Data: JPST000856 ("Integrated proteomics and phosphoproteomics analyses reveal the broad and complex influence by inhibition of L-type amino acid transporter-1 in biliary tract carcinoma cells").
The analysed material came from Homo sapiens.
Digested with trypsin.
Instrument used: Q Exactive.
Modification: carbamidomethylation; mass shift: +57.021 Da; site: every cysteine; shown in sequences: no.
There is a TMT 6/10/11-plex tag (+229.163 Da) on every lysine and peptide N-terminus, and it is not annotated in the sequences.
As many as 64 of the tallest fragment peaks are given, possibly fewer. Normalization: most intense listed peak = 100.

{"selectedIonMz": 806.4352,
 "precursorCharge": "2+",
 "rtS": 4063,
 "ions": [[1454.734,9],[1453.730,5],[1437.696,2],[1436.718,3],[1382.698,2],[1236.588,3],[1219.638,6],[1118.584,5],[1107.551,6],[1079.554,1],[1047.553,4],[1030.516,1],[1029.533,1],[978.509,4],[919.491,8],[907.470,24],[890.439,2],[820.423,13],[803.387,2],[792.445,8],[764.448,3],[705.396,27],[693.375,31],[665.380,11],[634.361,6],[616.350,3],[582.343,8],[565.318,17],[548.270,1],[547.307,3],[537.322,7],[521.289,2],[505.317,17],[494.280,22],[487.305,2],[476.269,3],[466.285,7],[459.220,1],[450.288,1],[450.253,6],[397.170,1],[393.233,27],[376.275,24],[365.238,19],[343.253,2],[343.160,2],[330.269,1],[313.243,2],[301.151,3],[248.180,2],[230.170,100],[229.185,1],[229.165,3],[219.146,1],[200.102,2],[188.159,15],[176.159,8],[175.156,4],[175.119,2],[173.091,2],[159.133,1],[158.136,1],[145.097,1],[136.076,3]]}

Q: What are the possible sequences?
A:
1) YTAQVDAEEK 0.99

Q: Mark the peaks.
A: 230.170 = cleaved tag | 693.375 = b4+ | 705.396 = y4+ | 393.233 = b1+ | 376.275 = y1+ | 907.470 = b6+ | 494.280 = b2+ | 365.238 = a1+ | 565.318 = b3+ | 505.317 = y2+ | 820.423 = y5+ | 665.380 = a4+ | 919.491 = y6+ | 792.445 = b5+ | 537.322 = a3+ | 466.285 = a2+ | 1107.551 = b8+ | 634.361 = y3+ | 1219.638 = y9+ | 1118.584 = y8+ | 1047.553 = y7+ | 978.509 = b7+ | 476.269 = b2-H2O+ | 764.448 = a5+ | 301.151 = internal-TAQ | 136.076 = Imm-Y | 547.307 = b3-H2O+ | 1236.588 = b9+ | 616.350 = y3-H2O+ | 200.102 = internal-AQ | 487.305 = y2-H2O+ | 173.091 = internal-TA | 890.439 = b6-NH3+ | 343.160 = internal-QVD | 1030.516 = y7-NH3+ | 1029.533 = y7-H2O+ | 145.097 = internal-TA-CO | 1079.554 = a8+